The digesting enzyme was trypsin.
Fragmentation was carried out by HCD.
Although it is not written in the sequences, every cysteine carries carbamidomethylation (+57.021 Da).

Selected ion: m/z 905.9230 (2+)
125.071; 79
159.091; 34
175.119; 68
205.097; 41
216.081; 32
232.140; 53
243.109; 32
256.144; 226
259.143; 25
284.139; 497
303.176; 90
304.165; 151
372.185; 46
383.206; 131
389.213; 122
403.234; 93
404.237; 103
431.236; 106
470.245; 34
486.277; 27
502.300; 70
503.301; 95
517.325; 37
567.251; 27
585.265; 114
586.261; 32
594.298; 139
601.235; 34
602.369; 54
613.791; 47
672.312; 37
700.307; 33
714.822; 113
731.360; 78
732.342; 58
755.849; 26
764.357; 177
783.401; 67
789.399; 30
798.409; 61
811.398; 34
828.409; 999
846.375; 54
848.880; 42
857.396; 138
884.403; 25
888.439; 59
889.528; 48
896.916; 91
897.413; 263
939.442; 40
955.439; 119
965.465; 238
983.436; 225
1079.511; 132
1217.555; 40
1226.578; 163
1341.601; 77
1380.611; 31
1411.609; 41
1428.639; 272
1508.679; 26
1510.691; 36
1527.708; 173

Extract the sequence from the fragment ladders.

The precursor, m/z 905.9230 with charge state 2+, has neutral mass 1809.831 Da.

y series, C-terminal residue first, counted from water plus a proton (19.018):
y1 175.119: +156.101 = R
y2 232.140: +57.021 = G
y3 303.176: +71.036 = A
y4 431.236: +128.060 = Q
y5 594.298: +163.062 = Y
y6 731.360: +137.062 = H
y7 828.409: +97.049 = P
y8 965.465: +137.056 = H
y9 1079.511: +114.046 = N
y10 1226.578: +147.067 = F
y11 1341.601: +115.023 = D
y12 1428.639: +87.038 = S
y13 1527.708: +99.069 = V
Final y -> MH+: 283.13 = a gap consistent with P + W

b ions: N-terminus first, starting mass one proton (1.007):
b2 284.139: +283.132 = a gap consistent with P + W
b3 383.206: +99.067 = V
b5 585.265: +202.059 = a gap consistent with A + M, or D + S
b7 846.375: +261.110 = a gap consistent with F + N
b8 983.436: +137.061 = H
b10 1217.555: +234.119 = a gap consistent with A + Y, or F + S, or H + P
b11 1380.611: +163.056 = Y
b12 1508.679: +128.068 = Q
Whole peptide (MH+, less water) minus the last b ion: 284.15 = a gap consistent with Q + R

Together the steps give {283.132}VSDFNHPHYQAGR, with each open stretch written as its mass.

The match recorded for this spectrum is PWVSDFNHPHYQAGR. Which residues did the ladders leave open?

283.132 Da is PW, whose residues add up to 283.132.
Calculated mass 1809.834 Da; observed 1809.831 Da.

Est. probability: 0.99
Peak labels:
mz,ion
828.409,y7
284.139,b2
1428.639,y12
897.413,prec-NH3^2
965.465,y8
256.144,a2
983.436,b8
764.357,y13^2
1527.708,y13
1226.578,y10
594.298,y5
857.396,y14^2
1079.511,y9
383.206,b3
955.439,a8
585.265,b5
714.822,y12^2
431.236,y4
896.916,prec-H2O^2
303.176,y3
731.360,y6
1341.601,y11
175.119,y1
846.375,b7
232.140,y2
613.791,y10^2
848.880,y14-NH3^2
1411.609,y12-NH3
1217.555,b10
1510.691,y13-NH3
159.091,W immonium
1380.611,b11
567.251,b5-H2O
755.849,y13-NH3^2
1508.679,b12